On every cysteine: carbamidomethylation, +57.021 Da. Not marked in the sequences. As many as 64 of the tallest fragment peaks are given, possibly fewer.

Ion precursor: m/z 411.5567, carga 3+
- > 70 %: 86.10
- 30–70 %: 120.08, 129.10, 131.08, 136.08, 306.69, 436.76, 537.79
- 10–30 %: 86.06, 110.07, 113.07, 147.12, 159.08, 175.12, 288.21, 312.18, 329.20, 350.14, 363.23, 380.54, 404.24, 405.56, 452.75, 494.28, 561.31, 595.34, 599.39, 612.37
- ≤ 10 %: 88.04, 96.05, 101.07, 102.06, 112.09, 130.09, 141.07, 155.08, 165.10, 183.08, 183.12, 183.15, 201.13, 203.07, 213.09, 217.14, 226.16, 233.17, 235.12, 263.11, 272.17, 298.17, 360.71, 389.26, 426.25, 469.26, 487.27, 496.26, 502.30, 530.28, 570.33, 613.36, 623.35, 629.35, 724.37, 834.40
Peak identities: 175.12 [y1] | 272.17 [y2] | 612.37 [y5] | 306.69 [y5^2] | 363.23 [y6^2] | 436.76 [y7^2] | 494.28 [y8^2] | 537.79 [y9^2] | 159.08 [b2] | 595.34 [y5-17] | 298.17 [y5-17^2] | 141.07 [b2-18] | 131.08 [a2] | 405.56 [p-18^3] | 203.07 [int. SD] | 350.14 [int. SDF] | 86.10 [imm. L/I] | 88.04 [imm. D] | 112.09 [imm. R-17] | 120.08 [imm. F]
Sequence: GTSDFLPSRPR, firm
PTMs: none | Calculated mass: 1231.6309 Da | Matched intensity: 54% | Bonds covered: 7 of 10 | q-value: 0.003 | Species: Homo sapiens

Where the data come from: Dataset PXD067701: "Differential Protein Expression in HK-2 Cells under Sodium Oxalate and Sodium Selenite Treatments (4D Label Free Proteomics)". The sample is from Homo sapiens. The sample: strain: HK-2; material: cells; treatment: sodium oxalate. Digest: trypsin. Acquisition: HCD on Q Exactive.